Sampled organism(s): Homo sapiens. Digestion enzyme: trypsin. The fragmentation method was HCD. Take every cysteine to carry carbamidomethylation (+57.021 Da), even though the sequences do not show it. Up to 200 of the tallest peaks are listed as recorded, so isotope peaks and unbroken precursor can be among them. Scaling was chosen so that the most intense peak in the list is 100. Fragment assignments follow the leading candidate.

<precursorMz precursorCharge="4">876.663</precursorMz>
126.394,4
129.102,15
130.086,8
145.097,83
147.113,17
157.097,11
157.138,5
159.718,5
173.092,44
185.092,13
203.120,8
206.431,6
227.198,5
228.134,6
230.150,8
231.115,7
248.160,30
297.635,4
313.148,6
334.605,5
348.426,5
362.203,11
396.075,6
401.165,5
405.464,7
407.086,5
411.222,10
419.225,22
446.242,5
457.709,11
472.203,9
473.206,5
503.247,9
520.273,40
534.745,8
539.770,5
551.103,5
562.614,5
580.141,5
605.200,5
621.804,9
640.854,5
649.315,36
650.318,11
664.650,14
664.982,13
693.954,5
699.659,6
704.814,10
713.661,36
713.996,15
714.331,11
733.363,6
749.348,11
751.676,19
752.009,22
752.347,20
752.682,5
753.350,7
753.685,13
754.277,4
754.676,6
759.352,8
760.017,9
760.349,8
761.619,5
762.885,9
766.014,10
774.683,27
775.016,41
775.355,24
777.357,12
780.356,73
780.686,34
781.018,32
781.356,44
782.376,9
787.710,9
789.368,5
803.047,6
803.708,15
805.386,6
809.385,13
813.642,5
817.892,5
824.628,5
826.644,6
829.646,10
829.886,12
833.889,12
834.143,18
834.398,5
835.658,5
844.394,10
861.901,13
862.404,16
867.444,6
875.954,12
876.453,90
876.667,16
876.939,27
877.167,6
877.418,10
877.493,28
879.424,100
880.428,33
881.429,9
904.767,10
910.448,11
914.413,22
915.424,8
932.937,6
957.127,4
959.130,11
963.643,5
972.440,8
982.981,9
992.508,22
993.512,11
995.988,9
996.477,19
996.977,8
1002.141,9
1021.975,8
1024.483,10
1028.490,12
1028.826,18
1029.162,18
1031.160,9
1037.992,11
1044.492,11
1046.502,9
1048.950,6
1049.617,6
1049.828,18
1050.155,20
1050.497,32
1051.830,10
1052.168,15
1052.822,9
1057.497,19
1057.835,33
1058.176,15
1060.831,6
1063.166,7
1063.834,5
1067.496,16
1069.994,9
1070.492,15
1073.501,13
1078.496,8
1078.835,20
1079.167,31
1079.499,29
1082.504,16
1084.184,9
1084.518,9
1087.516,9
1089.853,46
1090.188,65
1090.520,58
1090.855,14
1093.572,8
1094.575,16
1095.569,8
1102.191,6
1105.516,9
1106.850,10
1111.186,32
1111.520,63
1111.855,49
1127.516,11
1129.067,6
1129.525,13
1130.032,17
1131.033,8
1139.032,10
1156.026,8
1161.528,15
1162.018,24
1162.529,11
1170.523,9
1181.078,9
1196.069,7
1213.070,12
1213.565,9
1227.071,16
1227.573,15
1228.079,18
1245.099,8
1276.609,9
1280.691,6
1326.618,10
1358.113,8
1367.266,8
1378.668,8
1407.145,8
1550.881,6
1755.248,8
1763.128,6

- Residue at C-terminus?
  Lysine, i.e. K.

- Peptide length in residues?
  Peptide length = 33 residues.

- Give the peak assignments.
  - y1+, 147.113
- y2+, 248.160
- y3+, 362.203
- y4+, 419.225
- y5+, 520.273
- y6+, 649.315
- y7+, 780.356
- y8+, 879.424
- y9+, 992.508
- y15++, 805.386
- y18++, 995.988
- y29+++, 1049.828
- y30+++, 1078.835
- y31+++, 1111.186
- b2+, 173.092
- b19++, 996.477
- b19+++, 664.650
- b21++, 1082.504
- b22++, 1156.026
- y1-H2O+, 129.102
- y1-NH3+, 130.086
- y2-H2O+, 230.150
- y5-NH3+, 503.247
- y8-NH3+, 862.404
- y19-H2O++, 1044.492
- b10-H2O++, 534.745
- b20-H2O++, 1037.992
- b21-H2O++, 1073.501
- a2+, 145.097
- precursor++++, 876.667
- int. PS-CO, 157.097
- int. PS, 185.092
- int. VM-CO, 203.120
- int. VM, 231.115
- y6+ iso1, 650.318
- b19+++ iso1, 664.982
- y7+ iso1, 781.356
- y8+ iso1, 880.428
- y8+ iso2, 881.429
- y9+ iso1, 993.512
- b19++ iso1, 996.977
- y29+++ iso1, 1050.155
- y29+++ iso2, 1050.497
- y30+++ iso1, 1079.167
- y30+++ iso2, 1079.499
- y31+++ iso1, 1111.520
- y31+++ iso2, 1111.855

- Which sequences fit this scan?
  TAPSGSEYRHPGASDRPQPTAM(ox)NSIVMETGNTK (high, 99%)

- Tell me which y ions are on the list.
  y1, y2, y3, y4, y5, y6, y7, y8, y9, y15, y18, y29, y30 and y31.